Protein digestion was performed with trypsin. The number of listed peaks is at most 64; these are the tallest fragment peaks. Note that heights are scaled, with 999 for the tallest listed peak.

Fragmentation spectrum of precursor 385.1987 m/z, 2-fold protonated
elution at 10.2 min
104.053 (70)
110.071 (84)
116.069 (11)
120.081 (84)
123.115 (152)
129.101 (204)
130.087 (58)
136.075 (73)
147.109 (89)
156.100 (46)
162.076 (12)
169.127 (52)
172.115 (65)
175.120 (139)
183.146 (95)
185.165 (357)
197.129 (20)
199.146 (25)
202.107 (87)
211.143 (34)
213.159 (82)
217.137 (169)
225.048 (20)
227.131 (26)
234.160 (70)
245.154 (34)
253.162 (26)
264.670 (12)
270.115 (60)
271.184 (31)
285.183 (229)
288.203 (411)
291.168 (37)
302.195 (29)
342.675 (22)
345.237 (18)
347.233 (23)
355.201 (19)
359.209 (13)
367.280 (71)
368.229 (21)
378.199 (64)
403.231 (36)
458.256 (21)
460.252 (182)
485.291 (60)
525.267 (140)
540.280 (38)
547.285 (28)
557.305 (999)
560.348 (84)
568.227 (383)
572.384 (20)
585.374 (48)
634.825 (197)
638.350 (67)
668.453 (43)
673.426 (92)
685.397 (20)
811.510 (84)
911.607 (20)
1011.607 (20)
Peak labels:
104.053: Imm-M
120.081: Imm-F
129.101: y1-H2O
130.087: y1-NH3
217.137: a2
291.168: y3
378.199: y4
525.267: y5
638.350: y6
Candidate sequences:
1. MIFSGSK, 85%
Molecular formula: C34H56N8O10S
Calculated monoisotopic mass: 768.3840 Da
Error: -1.5 ppm
Share of listed intensity explained: 15%
Backbone bonds with an ion: 4 of 6
Cleavage: one end was not made by the enzyme